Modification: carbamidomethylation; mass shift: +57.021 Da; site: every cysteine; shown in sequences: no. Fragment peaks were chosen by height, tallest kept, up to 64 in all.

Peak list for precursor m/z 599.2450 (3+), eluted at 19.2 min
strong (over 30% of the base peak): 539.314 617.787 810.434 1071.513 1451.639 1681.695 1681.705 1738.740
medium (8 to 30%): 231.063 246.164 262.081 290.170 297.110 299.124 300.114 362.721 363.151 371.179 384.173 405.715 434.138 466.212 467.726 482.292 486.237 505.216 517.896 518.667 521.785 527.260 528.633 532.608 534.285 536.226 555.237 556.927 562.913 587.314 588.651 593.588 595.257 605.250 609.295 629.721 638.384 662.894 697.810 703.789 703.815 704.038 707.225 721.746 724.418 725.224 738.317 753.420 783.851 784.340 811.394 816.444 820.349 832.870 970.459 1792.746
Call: GGN(deam)DGCYTCGDVGHVAR
Reliability: 75%
Other candidates: GGNDGCYTCGDVGHVAR isolated at M+1 (10%)
A deamidated peptide is hard to tell from a heavier isotope of the unmodified one.
Protein match: Cold shock protein 1 (CSP1, O65639)
Protein positions: 161-177
Measured neutral mass: 1794.713 Da
Peaks accounted for (top candidate): 231.063 internal-N(deam)D, 246.164 y2, 405.715 y8(2+), 434.138 internal-TCGD, 482.292 y4, 527.260 y10-H2O(2+), 539.314 y5, 617.787 y11(2+), 638.384 y6, 697.810 y12(2+), 707.225 b7-H2O, 725.224 b7, 753.420 y7, 810.434 y8, 970.459 y9, 1071.513 y10, 1451.639 y13, 1681.695 y15, 1738.740 y16

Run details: Origin (species): Arabidopsis thaliana. Sample conditions: material: seedlings; time: 10 days; extract: anti-GFP immunoprecipitation. The proteins had been digested by trypsin. Setup: timsTOF Pro, CID.